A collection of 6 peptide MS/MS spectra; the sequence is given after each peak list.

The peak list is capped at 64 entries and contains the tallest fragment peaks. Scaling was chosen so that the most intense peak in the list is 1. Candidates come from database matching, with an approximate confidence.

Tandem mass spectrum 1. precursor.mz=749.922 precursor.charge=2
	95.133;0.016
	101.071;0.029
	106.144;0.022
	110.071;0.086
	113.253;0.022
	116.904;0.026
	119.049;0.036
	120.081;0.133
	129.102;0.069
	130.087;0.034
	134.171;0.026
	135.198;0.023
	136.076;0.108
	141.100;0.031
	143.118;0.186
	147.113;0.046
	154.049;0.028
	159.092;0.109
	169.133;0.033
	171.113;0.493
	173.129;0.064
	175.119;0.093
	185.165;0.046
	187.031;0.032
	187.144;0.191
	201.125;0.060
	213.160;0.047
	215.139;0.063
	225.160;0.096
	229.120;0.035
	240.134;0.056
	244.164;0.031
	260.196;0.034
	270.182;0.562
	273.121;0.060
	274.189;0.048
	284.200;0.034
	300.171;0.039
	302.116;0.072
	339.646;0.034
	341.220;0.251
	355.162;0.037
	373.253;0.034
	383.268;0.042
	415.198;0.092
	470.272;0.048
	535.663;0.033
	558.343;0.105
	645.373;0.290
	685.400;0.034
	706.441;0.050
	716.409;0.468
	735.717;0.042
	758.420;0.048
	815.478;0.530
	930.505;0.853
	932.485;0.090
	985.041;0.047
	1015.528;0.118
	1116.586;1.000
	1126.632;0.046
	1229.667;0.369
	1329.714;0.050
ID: AVVLWDVASGQVVR (almost certain)
Molecular formula: C68H111N19O19
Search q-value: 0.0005
Measured neutral mass: 1497.829 Da
Fragment matches:
- y10, 1116.586
- y9, 930.505
- b3, 270.182
- y8, 815.478
- b2, 171.113
- y7, 716.409
- y11, 1229.667
- y6, 645.373
- a2, 143.118
- W immonium, 159.092
- y5, 558.343
- y1, 175.119
- int. LWD, 415.198
- int. WD, 302.116
- int. SGQ, 273.121
- y2, 274.189
- int. VL, 213.160
- int. VL-28, 185.165
- b4, 383.268
- int. LW, 300.171
- y3, 373.253
- Q immonium, 101.071

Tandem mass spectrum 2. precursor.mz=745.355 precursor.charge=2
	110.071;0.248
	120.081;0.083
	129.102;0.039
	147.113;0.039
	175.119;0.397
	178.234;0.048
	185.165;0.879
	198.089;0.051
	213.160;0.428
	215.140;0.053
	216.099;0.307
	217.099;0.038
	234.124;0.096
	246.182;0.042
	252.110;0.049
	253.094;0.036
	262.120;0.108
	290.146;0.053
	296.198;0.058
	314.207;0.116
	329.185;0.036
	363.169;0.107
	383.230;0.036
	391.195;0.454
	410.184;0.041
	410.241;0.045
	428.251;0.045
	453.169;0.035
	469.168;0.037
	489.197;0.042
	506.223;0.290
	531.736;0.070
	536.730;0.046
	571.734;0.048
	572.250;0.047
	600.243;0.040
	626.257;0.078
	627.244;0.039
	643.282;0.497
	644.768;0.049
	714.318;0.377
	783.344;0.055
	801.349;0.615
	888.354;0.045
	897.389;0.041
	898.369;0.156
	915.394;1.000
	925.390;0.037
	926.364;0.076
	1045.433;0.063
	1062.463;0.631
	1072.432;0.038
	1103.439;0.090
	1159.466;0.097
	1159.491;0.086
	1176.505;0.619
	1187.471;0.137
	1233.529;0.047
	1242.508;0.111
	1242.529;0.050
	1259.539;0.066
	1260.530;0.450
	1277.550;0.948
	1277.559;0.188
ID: VITNFNSAHDTDR (almost certain)
Molecular formula: C62H96N20O23
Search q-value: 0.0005
Measured neutral mass: 1488.695 Da
Fragment matches:
- y8, 915.394
- y11, 1277.550
- a2, 185.165
- y9, 1062.463
- y10, 1176.505
- y7, 801.349
- y5, 643.282
- y3, 391.195
- y11-17, 1260.530
- b2, 213.160
- y1, 175.119
- y6, 714.318
- int. TN, 216.099
- y4, 506.223
- H immonium, 110.071
- y8-17, 898.369
- b3, 314.207
- int. NF, 262.120
- int. TNF, 363.169
- int. NF-28, 234.124
- F immonium, 120.081
- y5-17, 626.257
- y9^2+, 531.736
- y11-18, 1259.539
- y9-17, 1045.433
- b3-18, 296.198
- y7-18, 783.344
- y2, 290.146
- int. IT, 215.140
- int. TN-18, 198.089
- b4, 428.251
- b4-18, 410.241
- y4-17, 489.197
- y8-18, 897.389
- int. HDTD, 469.168
- int. ITN, 329.185
- int. HD, 253.094

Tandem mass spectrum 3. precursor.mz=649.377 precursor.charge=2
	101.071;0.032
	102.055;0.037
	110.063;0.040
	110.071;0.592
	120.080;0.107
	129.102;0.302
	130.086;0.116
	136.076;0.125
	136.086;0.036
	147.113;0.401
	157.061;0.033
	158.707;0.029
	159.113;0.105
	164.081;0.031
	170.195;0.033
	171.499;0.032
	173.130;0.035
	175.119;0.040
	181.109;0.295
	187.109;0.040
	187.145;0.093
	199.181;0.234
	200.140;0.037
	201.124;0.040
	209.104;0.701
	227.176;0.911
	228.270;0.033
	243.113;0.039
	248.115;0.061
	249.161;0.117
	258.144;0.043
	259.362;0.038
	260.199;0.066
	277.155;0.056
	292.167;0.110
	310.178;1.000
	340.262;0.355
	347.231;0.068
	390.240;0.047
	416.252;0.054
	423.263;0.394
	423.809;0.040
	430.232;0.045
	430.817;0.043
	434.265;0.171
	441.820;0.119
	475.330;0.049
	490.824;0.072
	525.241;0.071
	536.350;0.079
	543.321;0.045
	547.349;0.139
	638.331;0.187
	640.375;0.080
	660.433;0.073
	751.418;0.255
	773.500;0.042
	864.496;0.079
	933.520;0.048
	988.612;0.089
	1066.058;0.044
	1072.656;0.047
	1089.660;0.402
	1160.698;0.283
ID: HATTNLLLSSLK (almost certain)
Molecular formula: C57H100N16O18
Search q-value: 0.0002
Measured neutral mass: 1296.739 Da
Fragment matches:
- int. LL, 227.176
- b2, 209.104
- H immonium, 110.071
- y10, 1089.660
- y1, 147.113
- int. LLL, 340.262
- y1-18, 129.102
- a2, 181.109
- y11, 1160.698
- b7, 751.418
- int. LL-28, 199.181
- b6, 638.331
- y4, 434.265
- y5, 547.349
- y1-17, 130.086
- y9, 988.612
- parent-18^2+, 640.375
- b8, 864.496
- y6, 660.433
- b5, 525.241
- y3, 347.231
- y2, 260.199
- y4-18, 416.252
- b9-18, 933.520
- int. TTNL, 430.232
- int. LS, 201.124
- int. LS-28, 173.130

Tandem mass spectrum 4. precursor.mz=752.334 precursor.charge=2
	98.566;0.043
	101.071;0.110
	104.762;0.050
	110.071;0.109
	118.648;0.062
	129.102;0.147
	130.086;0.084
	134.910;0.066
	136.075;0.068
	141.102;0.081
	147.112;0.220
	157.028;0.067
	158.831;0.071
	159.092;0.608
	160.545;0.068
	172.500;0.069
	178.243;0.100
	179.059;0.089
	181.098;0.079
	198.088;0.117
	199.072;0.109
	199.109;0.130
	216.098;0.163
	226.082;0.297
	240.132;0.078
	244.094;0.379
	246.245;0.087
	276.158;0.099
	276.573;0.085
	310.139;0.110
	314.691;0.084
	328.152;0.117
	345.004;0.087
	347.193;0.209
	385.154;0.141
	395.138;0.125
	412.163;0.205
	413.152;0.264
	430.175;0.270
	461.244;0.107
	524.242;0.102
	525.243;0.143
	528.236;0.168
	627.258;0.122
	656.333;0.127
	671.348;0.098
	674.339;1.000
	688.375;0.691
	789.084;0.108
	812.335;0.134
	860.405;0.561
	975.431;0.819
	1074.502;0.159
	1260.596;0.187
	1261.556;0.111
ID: QDWVDGEPTEAEK (almost certain)
Molecular formula: C64H94N16O26
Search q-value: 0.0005
Measured neutral mass: 1502.653 Da
Fragment matches:
- y6, 674.339
- y9, 975.431
- W immonium, 159.092
- y8, 860.405
- b2, 244.094
- b2-18, 226.082
- b3, 430.175
- b3-17, 413.152
- y1, 147.112
- y3, 347.193
- b3-18, 412.163
- int. PTEAE, 528.236
- a2, 216.098
- y10, 1074.502
- y1-18, 129.102
- b7-18, 812.335
- int. PT, 199.109
- y6-18, 656.333
- int. EPT, 328.152
- int. EPT-18, 310.139
- a1, 101.071
- y2, 276.158
- y1-17, 130.086
- int. PT-18, 181.098

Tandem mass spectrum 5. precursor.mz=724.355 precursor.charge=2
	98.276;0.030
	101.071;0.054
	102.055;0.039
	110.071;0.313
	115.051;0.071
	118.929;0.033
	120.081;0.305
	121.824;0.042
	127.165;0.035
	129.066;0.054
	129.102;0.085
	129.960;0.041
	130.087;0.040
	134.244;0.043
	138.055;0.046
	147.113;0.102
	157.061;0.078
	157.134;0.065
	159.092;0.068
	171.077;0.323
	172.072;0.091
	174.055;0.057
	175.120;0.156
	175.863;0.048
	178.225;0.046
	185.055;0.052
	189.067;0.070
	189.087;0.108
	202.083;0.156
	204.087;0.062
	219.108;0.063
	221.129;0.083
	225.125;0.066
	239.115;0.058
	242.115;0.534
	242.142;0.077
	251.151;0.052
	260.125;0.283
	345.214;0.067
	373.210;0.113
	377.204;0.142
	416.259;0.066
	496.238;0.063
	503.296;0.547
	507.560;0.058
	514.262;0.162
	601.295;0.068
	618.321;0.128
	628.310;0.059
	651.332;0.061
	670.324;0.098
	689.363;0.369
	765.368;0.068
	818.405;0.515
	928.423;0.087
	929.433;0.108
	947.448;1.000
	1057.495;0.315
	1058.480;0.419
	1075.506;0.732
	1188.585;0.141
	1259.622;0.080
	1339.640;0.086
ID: TSALQEEADSIQR (almost certain)
Molecular formula: C58H98N18O25
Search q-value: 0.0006
Measured neutral mass: 1446.695 Da
Fragment matches:
- y8, 947.448
- y9, 1075.506
- y4, 503.296
- b3-18, 242.115
- y7, 818.405
- y9-17, 1058.480
- y6, 689.363
- b2-18, 171.077
- y9-18, 1057.495
- b3, 260.125
- y1, 175.120
- y10, 1188.585
- y5, 618.321
- b4, 373.210
- b2, 189.087
- y8-18, 929.433
- y11, 1259.622
- y5-17, 601.295
- a4, 345.214
- y3, 416.259
- Q immonium, 101.071
- E immonium, 102.055

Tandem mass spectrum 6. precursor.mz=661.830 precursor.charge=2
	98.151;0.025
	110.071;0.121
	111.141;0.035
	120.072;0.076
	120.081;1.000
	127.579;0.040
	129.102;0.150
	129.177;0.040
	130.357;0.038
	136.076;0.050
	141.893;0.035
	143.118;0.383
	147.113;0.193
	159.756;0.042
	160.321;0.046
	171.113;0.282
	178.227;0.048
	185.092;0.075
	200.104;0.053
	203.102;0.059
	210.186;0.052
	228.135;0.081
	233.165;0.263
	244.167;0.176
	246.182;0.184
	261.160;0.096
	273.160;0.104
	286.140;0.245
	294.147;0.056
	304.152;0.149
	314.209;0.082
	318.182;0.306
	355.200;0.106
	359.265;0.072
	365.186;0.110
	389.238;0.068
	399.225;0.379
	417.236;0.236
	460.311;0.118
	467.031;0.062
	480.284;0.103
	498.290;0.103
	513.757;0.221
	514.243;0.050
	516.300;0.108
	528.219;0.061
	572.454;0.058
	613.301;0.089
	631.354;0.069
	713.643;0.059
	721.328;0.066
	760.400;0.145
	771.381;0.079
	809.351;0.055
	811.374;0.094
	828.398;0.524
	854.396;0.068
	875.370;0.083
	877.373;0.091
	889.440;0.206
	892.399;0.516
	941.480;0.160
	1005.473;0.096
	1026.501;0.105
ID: GIFLGNNNQAM(ox)K (almost certain)
Molecular formula: C56H91N17O18S
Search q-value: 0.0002
Measured neutral mass: 1321.645 Da
Fragment matches:
- F immonium, 120.081
- y8-64, 828.398
- y8, 892.399
- a2, 143.118
- b3, 318.182
- b2, 171.113
- y1, 147.113
- y9-64, 941.480
- y1-18, 129.102
- y3, 365.186
- y9, 1005.473
- y8-17, 875.370
- y6, 721.328
- y2, 294.147

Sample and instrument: Organism of origin: Homo sapiens. The proteins underwent trypsin digestion. Mass spectrometer: Orbitrap Fusion Lumos. These are deconvoluted peaks, so an ion of higher charge, the precursor included, can appear at its 1+ m/z.